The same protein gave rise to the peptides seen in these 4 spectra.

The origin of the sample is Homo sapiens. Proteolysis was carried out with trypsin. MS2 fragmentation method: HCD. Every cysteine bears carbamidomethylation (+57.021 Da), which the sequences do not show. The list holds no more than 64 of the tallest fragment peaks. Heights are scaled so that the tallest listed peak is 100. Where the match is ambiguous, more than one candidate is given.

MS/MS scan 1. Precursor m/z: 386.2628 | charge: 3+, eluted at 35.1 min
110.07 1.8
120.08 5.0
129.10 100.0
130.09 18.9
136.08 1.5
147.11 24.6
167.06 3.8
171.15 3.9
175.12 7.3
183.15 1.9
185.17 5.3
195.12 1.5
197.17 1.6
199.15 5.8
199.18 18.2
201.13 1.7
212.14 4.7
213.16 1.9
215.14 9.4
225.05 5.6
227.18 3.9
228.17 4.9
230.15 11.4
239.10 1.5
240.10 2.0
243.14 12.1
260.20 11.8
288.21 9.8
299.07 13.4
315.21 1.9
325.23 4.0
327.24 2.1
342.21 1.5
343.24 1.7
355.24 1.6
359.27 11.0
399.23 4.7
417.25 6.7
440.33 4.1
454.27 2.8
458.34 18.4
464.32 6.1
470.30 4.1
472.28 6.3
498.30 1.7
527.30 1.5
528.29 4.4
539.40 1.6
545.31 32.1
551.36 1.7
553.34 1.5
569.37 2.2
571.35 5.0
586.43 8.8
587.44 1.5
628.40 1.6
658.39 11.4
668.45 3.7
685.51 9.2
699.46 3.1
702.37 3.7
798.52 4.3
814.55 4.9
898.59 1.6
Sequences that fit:
1. TKLEVKVVIK [99%]
Marked peaks: 147.11 = y1; 260.20 = y2; 359.27 = y3; 458.34 = y4; 586.43 = y5; 685.51 = y6; 814.55 = y7; 464.32 = y8++; 230.15 = b2; 343.24 = b3; 472.28 = b4; 571.35 = b5; 798.52 = b7; 129.10 = y1-H2O; 130.09 = y1-NH3; 440.33 = y4-H2O; 212.14 = b2-H2O; 325.23 = b3-H2O; 454.27 = b4-H2O; 553.34 = b5-H2O; 327.24 = internal VKV; 342.21 = internal LEV; 470.30 = internal KLEV

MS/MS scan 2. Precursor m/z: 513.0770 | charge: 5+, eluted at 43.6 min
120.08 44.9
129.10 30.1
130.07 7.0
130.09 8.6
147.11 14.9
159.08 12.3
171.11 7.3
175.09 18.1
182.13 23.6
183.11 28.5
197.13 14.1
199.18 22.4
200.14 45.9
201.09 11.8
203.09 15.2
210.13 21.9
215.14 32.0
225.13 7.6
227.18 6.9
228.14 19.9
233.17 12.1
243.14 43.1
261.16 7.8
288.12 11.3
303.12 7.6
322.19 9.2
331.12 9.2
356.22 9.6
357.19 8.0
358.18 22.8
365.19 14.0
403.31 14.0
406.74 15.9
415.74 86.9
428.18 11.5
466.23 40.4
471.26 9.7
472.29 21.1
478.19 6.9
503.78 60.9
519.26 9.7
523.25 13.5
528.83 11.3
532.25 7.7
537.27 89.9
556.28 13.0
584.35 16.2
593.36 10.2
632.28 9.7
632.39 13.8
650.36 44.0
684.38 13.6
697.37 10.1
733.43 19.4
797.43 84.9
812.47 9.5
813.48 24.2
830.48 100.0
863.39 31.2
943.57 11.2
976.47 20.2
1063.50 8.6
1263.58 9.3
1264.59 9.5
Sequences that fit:
1. MAGMKESQISAEIELLPTNDKKK [99%]
Marked peaks: 147.11 = y1; 403.31 = y3; 733.43 = y6; 830.48 = y7; 415.74 = y7++; 943.57 = y8; 472.29 = y8++; 528.83 = y9++; 593.36 = y10++; 203.09 = b2; 863.39 = b8; 976.47 = b9; 1063.50 = b10; 532.25 = b10++; 1263.58 = b12; 129.10 = y1-H2O; 130.09 = y1-NH3; 812.47 = y7-H2O; 406.74 = y7-H2O++; 584.35 = y10-H2O++; 523.25 = b10-H2O++; 175.09 = a2; 288.12 = internal SAE; 356.22 = internal IEL; 358.18 = internal NDK; 428.18 = internal PTND; 556.28 = internal PTNDK; 684.38 = internal PTNDKK; 1264.59 = b12 iso1

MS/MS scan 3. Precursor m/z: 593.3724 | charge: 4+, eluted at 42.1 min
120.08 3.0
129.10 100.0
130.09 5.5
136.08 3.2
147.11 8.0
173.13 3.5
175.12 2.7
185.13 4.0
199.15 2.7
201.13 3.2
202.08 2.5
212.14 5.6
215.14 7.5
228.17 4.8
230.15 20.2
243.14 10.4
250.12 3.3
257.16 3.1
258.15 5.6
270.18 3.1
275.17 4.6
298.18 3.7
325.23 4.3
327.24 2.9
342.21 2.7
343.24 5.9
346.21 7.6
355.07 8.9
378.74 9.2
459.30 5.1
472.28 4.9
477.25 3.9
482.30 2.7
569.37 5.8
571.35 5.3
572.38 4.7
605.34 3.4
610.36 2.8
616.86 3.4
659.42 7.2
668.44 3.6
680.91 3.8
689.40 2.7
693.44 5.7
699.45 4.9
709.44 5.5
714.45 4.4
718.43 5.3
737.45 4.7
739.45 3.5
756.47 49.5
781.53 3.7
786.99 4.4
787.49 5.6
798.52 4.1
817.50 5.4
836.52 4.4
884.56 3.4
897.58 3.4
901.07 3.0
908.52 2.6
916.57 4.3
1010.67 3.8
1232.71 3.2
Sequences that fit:
1. TKLEVKVVIKSNFKPSLLAQK [99%]
Marked peaks: 147.11 = y1; 275.17 = y2; 346.21 = y3; 459.30 = y4; 572.38 = y5; 659.42 = y6; 756.47 = y7; 378.74 = y7++; 884.56 = y8; 1232.71 = y11; 616.86 = y11++; 680.91 = y12++; 737.45 = y13++; 786.99 = y14++; 836.52 = y15++; 714.45 = y19+++; 230.15 = b2; 343.24 = b3; 472.28 = b4; 571.35 = b5; 699.45 = b6; 798.52 = b7; 897.58 = b8; 1010.67 = b9; 129.10 = y1-H2O; 130.09 = y1-NH3; 257.16 = y2-H2O; 258.15 = y2-NH3; 739.45 = y7-NH3; 212.14 = b2-H2O; 325.23 = b3-H2O; 173.13 = internal SL-CO; 185.13 = internal LA; 199.15 = internal VV; 201.13 = internal SL; 202.08 = internal SN; 215.14 = internal LE-CO; 228.17 = internal VK; 243.14 = internal LE; 298.18 = internal PSL; 327.24 = internal VKV; 342.21 = internal LEV; 477.25 = internal KSNF; 482.30 = internal PSLLA; 610.36 = internal PSLLAQ; 120.08 = imm F; 787.49 = y14++ iso1

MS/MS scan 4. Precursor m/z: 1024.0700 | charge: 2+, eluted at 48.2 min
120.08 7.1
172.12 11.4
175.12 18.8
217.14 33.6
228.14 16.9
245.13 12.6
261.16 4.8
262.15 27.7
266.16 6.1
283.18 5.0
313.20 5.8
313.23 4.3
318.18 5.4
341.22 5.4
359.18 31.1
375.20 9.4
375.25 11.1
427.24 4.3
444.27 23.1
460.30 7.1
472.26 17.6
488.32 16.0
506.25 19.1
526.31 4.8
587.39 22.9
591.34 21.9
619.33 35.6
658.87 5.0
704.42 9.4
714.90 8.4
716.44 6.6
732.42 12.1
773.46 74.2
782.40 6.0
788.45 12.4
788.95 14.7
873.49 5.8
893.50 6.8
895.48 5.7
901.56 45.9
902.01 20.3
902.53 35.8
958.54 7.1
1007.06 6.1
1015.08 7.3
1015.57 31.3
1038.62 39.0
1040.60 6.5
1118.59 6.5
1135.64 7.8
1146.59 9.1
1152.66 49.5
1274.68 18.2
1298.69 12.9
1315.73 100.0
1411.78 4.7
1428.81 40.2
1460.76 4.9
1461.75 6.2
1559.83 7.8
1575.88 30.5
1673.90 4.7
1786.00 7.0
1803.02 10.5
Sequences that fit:
1. MIGGLFIYNHKGEVLISR [99%]
Marked peaks: 175.12 = y1; 262.15 = y2; 488.32 = y4; 587.39 = y5; 716.44 = y6; 773.46 = y7; 901.56 = y8; 1038.62 = y9; 1152.66 = y10; 1315.73 = y11; 1428.81 = y12; 714.90 = y12++; 1575.88 = y13; 788.45 = y13++; 873.49 = y15++; 1803.02 = y16; 902.01 = y16++; 958.54 = y17++; 245.13 = b2; 359.18 = b4; 472.26 = b5; 619.33 = b6; 732.42 = b7; 895.48 = b8; 1146.59 = b10; 1274.68 = b11; 1460.76 = b13; 1559.83 = b14; 1786.00 = b16; 893.50 = b16++; 1135.64 = y10-NH3; 1298.69 = y11-NH3; 1411.78 = y12-NH3; 217.14 = a2; 444.27 = a5; 591.34 = a6; 704.42 = a7; 1118.59 = a10; 1015.57 = prec-NH3++; 228.14 = internal IGG; 261.16 = internal LF; 266.16 = internal HK; 318.18 = internal GLF; 341.22 = internal IGGL; 120.08 = imm F; 788.95 = y13++ iso1

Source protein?
AP-2 complex subunit mu (AP2M1, Q96CW1).

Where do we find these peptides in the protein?
MIGGLFIYNHKGEVLISR (1-18), TKLEVKVVIK (299-308), TKLEVKVVIKSNFKPSLLAQK (299-319), MAGMKESQISAEIELLPTNDKKK (358-380).

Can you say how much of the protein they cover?
They account for 62 of the protein's 435 residues (14%).